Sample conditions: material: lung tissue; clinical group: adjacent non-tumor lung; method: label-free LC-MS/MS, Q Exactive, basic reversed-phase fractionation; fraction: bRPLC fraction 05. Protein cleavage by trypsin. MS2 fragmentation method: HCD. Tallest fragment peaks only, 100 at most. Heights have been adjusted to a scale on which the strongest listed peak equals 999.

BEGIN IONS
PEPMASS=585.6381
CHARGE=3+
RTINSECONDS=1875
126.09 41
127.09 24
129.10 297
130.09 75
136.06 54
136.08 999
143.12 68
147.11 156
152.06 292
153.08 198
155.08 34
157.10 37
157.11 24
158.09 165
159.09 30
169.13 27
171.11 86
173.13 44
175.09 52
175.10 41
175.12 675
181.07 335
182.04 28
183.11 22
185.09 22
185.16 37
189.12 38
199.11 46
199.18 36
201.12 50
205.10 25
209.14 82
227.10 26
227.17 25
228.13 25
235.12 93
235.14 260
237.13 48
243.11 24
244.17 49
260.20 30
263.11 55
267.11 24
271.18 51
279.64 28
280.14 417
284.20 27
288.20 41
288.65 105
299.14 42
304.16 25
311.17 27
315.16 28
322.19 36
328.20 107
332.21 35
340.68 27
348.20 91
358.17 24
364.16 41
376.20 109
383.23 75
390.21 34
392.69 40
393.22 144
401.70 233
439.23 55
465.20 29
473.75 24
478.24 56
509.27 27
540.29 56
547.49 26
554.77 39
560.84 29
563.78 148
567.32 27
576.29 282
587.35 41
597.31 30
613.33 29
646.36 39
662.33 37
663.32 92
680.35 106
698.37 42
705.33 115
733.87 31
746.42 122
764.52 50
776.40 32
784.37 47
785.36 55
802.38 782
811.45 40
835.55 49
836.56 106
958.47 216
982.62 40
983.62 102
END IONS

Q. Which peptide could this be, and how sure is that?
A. (+43.01)-HVLFGTVGVPEHTYR
Estimated confidence: 99%
Next best: none found

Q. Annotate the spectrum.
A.
  129.10 VG-CO internal
  136.08 immonium Y
  153.08 a1
  157.10 VG internal
  157.11 y1-H2O
  158.09 y1-NH3
  173.13 TV-CO internal
  175.12 y1
  181.07 b1
  183.11 TV-H2O internal
  201.12 TV internal
  205.10 FG internal
  267.11 EH internal
  279.64 y4-H2O^2+
  280.14 b2
  288.65 y4^2+
  315.16 GTVG internal
  340.68 b6-H2O^2+
  364.16 PEH internal
  390.21 b7-H2O^2+
  392.69 y6-H2O^2+
  393.22 b3
  401.70 y6^2+
  439.23 y3
  540.29 b4
  576.29 y4
  597.31 b5
  680.35 b6-H2O
  698.37 b6
  705.33 y5
  784.37 y6-H2O
  785.36 y6-NH3
  802.38 y6
  958.47 y8

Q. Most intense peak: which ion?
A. The ion immonium Y accounts for m/z 136.08: the immonium ion of tyrosine.

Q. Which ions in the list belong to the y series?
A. y1, y3, y4, y5, y6 and y8.